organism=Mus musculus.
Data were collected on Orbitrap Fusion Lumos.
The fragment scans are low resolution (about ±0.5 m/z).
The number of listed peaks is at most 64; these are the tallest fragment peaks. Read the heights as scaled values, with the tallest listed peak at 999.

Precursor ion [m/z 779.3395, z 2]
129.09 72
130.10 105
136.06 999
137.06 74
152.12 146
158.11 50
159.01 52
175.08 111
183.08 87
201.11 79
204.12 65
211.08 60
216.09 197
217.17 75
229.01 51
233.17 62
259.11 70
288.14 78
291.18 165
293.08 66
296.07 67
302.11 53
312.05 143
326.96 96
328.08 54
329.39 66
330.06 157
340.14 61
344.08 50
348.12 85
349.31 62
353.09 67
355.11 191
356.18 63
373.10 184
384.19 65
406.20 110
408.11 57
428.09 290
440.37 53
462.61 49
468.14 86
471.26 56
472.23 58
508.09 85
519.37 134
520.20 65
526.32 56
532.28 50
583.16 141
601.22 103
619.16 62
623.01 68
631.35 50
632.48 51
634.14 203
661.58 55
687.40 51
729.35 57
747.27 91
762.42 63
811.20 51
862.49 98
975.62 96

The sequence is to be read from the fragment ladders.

Converting the precursor at m/z 779.3395 (2+) to neutral mass gives 1556.664 Da.

y ladder from the C-terminus, baseline water + proton = 19.018:
y2 204.12: +185.10 = a mass that would fit A + N, or G + K/Q
y3 291.18: +87.06 = S
y4 406.20: +115.02 = D
y5 519.37: +113.17 = L/I
y6 634.14: +114.77 = D
y7 747.27: +113.13 = L/I
y8 862.49: +115.22 = D
y9 975.62: +113.13 = L/I
The whole peptide (MH+) lies 582.05 above the last y ion, matching a stretch that the mass alone does not identify

b fragments, read from the N-terminus, starting with one proton (1.007):
b2 211.08: +210.07 = a mass that would fit L/I + P
b3 340.14: +129.06 = E
b ion 583.16: +243.02 = a mass that would fit D + K/Q, or E + N, or G + W, or R + S
b ion 811.20: +228.04 = a mass that would fit D + L/I, or E + V, or M + P, or N + N

Reading, N- to C-terminus: [gap 210.07]E[gap 243.02]LDLDLDS[gap 185.10] (unresolved stretches are given as masses). Mass does not tell L from I, so L stands for either.

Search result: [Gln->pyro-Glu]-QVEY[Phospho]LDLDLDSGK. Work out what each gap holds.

[Gln->pyro-Glu]-QV accounts for the 210.07 gap (calc. 210.100).
Y[Phospho] accounts for the 243.02 gap (calc. 243.030).
GK accounts for the 185.10 gap (calc. 185.116).
The whole peptide comes to 1556.665 Da, against 1556.664 measured.

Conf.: 0.99
Annotated peaks:
129.09 → y1-18
130.10 → y1-17
183.08 → a2
204.12 → y2
211.08 → b2
291.18 → y3
312.05 → a3
340.14 → b3
406.20 → y4
519.37 → y5
583.16 → b4
634.14 → y6
729.35 → y7-18
747.27 → y7
811.20 → b6
862.49 → y8
975.62 → y9